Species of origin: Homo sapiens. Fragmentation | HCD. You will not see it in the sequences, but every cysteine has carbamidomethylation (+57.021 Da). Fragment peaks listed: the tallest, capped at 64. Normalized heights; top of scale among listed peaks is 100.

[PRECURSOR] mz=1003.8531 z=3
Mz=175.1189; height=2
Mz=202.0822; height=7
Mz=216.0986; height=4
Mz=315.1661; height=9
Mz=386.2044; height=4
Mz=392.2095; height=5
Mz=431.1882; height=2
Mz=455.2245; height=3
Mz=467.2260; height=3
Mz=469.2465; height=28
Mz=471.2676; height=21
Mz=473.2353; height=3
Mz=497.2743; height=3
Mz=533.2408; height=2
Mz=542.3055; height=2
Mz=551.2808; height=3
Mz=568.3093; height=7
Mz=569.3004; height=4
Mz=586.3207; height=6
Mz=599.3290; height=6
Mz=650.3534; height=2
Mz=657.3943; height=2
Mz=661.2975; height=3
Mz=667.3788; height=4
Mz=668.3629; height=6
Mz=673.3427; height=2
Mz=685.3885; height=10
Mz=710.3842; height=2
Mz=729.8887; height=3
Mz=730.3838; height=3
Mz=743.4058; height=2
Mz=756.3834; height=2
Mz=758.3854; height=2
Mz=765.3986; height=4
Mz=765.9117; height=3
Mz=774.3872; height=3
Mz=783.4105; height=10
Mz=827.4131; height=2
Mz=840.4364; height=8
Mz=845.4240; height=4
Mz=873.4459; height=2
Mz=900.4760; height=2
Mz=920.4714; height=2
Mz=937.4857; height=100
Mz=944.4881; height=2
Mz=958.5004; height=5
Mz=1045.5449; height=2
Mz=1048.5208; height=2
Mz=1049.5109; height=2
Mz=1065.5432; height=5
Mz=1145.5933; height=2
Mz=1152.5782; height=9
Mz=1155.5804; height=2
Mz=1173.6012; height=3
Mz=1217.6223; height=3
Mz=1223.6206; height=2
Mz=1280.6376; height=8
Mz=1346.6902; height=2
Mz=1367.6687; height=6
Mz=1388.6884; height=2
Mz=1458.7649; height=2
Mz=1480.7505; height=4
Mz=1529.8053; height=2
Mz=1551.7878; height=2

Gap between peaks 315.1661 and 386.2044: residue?
The separation is 71.0383, consistent with alanine (A) at residue mass 71.0371.

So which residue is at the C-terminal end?
Arginine (R)

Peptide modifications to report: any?
Yes. To report: oxidation on M11.

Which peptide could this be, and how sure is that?
SNLASLVSQGM(+15.99)IQLALSGASQPGPSGAPAQR [confident, 99%]

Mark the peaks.
y10 at 937.4857; y10++ at 469.2465; y4 at 471.2676; b7 at 685.3885; y8 at 783.4105; y12 at 1152.5782; b3 at 315.1661; y9 at 840.4364; y14 at 1280.6376; b6-H2O at 568.3093; b2 at 202.0822; y15 at 1367.6687; y6 at 599.3290; b7-NH3 at 668.3629; b6 at 586.3207; y8++ at 392.2095; y11 at 1065.5432; b4 at 386.2044; int. SQ at 216.0986; y8-H2O at 765.3986; b7-H2O at 667.3788; y16 at 1480.7505; b5-H2O at 455.2245; int. PGPSGA at 467.2260; b5 at 473.2353; b12 at 1217.6223; y1 at 175.1189; y5 at 542.3055; y13 at 1223.6206; y11-NH3 at 1048.5208; b14 at 1458.7649; a7 at 657.3943; b9 at 900.4760; y17 at 1551.7878; b15 at 1529.8053

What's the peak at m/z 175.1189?
m/z 175.1189: y1, the last residue (R), charge 1+.